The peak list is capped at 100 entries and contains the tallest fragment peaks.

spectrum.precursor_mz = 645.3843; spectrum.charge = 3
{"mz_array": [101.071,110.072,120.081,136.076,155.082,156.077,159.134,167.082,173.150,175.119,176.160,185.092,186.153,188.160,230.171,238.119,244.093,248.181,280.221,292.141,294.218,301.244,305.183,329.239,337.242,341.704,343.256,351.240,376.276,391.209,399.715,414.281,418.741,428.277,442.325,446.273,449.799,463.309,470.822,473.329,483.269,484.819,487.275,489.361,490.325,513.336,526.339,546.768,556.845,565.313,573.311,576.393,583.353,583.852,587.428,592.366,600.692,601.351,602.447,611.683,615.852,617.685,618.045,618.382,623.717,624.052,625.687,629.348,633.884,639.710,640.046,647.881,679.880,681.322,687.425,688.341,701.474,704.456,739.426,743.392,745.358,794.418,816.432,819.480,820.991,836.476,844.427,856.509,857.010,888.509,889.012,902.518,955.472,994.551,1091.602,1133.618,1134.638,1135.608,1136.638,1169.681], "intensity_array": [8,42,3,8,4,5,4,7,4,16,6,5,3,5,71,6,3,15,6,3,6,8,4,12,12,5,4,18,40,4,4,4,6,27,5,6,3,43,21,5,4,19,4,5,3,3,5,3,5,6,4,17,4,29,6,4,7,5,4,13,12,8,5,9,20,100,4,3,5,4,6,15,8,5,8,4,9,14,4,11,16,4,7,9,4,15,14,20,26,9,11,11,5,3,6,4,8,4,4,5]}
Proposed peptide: [TMT6plex]-K[TMT6plex]NPGLM[Oxidation]DQISK[TMT6plex] (prob. 99%)
Modifications: a TMT 6/10/11-plex tag on the N-terminus, a TMT 6/10/11-plex tag on K1, oxidation on M6 and a TMT 6/10/11-plex tag on K11 | Calculated monoisotopic mass: 1933.1275 Da | Precursor mass error: +1.8 ppm | Intensity explained: 42% | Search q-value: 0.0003 | Protein: Myelin basic protein (mbpa, A0A669C4Z4) | Residues: 19-29 | Species: Oreochromis niloticus | Neutral mass: 1933.131 Da
Peak annotations: y1 376.276, y2 463.309, y3 576.393, y4 704.456, y5 819.480, b1 587.428, b1++ 294.218, b2 701.474, b2++ 351.240, b4++ 428.277, b5++ 484.819, b7++ 615.852, b8++ 679.880, y4-NH3 687.425, y6-CH4SO 902.518, y9-CH4SO 1169.681, parent-CH4SO+++ 624.052, parent-NH3+++ 639.710, immonium Q 101.071, intact tag 230.171, parent-NH3+++ isotope 640.046

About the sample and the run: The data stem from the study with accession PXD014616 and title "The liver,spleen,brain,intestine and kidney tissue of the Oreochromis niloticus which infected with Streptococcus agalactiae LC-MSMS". Derived from Oreochromis niloticus niloticus. Experimental condition: fraction: 5. The peptides come from proteins digested with trypsin. For these measurements the instrument was Q Exactive and fragmentation was done by HCD.